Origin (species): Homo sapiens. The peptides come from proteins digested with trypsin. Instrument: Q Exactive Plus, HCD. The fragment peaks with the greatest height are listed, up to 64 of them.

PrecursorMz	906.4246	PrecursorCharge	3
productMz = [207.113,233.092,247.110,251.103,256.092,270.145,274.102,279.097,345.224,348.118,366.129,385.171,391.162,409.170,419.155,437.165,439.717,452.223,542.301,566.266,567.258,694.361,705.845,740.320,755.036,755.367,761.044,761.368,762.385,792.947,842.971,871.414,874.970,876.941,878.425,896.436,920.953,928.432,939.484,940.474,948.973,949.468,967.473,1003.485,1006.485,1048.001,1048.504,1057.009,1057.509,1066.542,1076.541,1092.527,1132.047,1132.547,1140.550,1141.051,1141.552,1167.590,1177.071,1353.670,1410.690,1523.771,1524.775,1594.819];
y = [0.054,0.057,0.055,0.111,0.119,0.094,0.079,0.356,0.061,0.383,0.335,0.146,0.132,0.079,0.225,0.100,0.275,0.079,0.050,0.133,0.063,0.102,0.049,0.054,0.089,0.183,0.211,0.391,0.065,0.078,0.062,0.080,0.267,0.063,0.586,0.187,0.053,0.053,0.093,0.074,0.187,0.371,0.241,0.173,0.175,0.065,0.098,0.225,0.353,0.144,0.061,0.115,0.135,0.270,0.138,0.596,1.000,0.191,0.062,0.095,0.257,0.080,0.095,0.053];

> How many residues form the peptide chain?
Residues: 25.

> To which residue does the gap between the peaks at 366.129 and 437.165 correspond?
The step is 71.036; alanine (A) has residue mass 71.037 and matches it.

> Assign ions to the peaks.
a2 at 251.103, int(DSA-H2O) at 256.092, int(PAT) at 270.145, int(DSA) at 274.102, b2 at 279.097, b3-H2O at 348.118, b3 at 366.129, int(PATD) at 385.171, a4 at 409.170, b4-H2O at 419.155, b4 at 437.165, y3 at 452.223, y4 at 566.266, y5 at 694.361, y11 2+ at 705.845, y12 2+ at 762.385, y15 2+ at 876.941, y6 at 896.436, y17 2+ at 948.973, y17 2+ M+1 at 949.468, y7 at 967.473, y18 2+ at 1006.485, y19-H2O 2+ at 1048.001, y19-NH3 2+ at 1048.504, y19 2+ at 1057.009, y19 2+ M+1 at 1057.509, y8 at 1066.542, y20 2+ at 1092.527, y21-H2O 2+ at 1132.047, y21-NH3 2+ at 1132.547, y21 2+ at 1141.051, y21 2+ M+1 at 1141.552, y9 at 1167.590, y10 at 1353.670, y11 at 1410.690, y12 at 1523.771, y12 M+1 at 1524.775, y13 at 1594.819

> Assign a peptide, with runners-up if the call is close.
YDSAPATDGSGTALGWTVAW(ox)KNNYR 0.90

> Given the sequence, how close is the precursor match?
The calculated m/z is 906.4245, so the error is +0.1 ppm.

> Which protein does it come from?
Streptavidin (P22629, Streptomyces avidinii), residues 84 to 108.